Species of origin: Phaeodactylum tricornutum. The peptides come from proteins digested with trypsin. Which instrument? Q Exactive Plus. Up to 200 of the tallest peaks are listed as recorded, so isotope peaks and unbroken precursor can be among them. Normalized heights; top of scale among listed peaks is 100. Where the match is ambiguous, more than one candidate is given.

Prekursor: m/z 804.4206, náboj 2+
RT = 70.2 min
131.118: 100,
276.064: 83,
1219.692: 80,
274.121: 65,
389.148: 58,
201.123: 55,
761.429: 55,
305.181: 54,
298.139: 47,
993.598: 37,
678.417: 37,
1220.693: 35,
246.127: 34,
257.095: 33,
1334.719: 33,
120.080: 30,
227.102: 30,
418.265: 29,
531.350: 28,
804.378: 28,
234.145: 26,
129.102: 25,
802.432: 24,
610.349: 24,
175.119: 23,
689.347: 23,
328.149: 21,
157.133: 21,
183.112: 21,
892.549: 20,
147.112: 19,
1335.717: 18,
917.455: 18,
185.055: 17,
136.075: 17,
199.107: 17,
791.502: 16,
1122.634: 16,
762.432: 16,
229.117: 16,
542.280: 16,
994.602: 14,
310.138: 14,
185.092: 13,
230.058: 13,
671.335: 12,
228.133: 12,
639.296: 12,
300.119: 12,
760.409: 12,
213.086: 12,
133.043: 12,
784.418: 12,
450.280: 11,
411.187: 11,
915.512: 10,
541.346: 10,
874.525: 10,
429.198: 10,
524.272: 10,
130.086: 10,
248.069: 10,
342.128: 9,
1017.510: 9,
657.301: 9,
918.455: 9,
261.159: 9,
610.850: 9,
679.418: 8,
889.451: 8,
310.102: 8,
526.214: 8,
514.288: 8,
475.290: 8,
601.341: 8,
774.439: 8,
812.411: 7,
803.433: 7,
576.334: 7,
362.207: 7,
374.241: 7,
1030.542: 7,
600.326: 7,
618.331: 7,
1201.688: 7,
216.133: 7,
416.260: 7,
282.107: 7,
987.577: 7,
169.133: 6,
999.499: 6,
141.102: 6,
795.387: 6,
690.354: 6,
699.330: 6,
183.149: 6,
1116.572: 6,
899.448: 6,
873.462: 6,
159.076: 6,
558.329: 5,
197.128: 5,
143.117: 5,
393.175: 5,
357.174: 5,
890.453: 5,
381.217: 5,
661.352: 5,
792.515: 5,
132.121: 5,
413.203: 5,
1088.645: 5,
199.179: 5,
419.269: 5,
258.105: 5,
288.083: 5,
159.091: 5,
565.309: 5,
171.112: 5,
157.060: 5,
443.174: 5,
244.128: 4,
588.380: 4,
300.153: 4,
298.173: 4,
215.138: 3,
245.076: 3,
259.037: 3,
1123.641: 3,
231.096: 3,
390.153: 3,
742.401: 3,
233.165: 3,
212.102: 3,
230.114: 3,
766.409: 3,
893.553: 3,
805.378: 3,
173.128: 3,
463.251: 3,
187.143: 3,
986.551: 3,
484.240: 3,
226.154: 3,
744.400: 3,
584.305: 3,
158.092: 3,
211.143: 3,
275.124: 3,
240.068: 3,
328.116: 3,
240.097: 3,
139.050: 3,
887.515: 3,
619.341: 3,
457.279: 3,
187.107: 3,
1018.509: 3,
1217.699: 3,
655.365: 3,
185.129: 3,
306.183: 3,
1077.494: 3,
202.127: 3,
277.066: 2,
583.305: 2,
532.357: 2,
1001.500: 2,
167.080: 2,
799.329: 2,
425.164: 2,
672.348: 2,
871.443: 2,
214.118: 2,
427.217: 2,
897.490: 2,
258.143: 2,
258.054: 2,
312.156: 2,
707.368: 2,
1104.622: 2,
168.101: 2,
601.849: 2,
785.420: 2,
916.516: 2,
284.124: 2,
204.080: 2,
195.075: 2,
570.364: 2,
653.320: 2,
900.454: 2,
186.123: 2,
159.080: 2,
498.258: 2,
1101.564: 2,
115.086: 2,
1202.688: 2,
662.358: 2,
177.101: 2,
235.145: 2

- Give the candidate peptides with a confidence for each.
  LC(+57.02)DPETTLFLIASK (confident, 99%)

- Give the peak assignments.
  120.080 -> imm F; 129.102 -> y1-18; 130.086 -> y1-17; 133.043 -> imm C(cam); 147.112 -> y1; 216.133 -> y2-18; 234.145 -> y2; 235.145 -> y2 iso1; 246.127 -> a2; 274.121 -> b2; 275.124 -> b2 iso1; 305.181 -> y3; 306.183 -> y3 iso1; 310.138 -> internal PET-18; 328.149 -> internal PET; 342.128 -> internal DPE; 362.207 -> internal TLF; 374.241 -> internal LFL; 389.148 -> b3; 390.153 -> b3 iso1; 418.265 -> y4; 419.269 -> y4 iso1; 429.198 -> internal PETT; 443.174 -> internal DPET; 463.251 -> internal TTLF; 475.290 -> internal TLFL; 531.350 -> y5; 532.357 -> y5 iso1; 542.280 -> internal PETTL; 601.341 -> y11-18^2; 610.349 -> y11^2; 610.850 -> y11^2 iso1; 678.417 -> y6; 679.418 -> y6 iso1; 689.347 -> internal PETTLF; 690.354 -> internal PETTLF iso1; 791.502 -> y7; 799.329 -> b7-18; 892.549 -> y8; 893.553 -> y8 iso1; 993.598 -> y9; 994.602 -> y9 iso1; 1077.494 -> b9; 1104.622 -> y10-18; 1122.634 -> y10; 1123.641 -> y10 iso1; 1201.688 -> y11-18; 1202.688 -> y11-18 iso1; 1219.692 -> y11; 1220.693 -> y11 iso1; 1334.719 -> y12; 1335.717 -> y12 iso1

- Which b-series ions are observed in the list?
  b2, b3 and b9.

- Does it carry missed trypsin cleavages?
  None were missed.

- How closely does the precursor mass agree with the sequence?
  The deviation from the calculated m/z of 804.4211 is -0.6 ppm.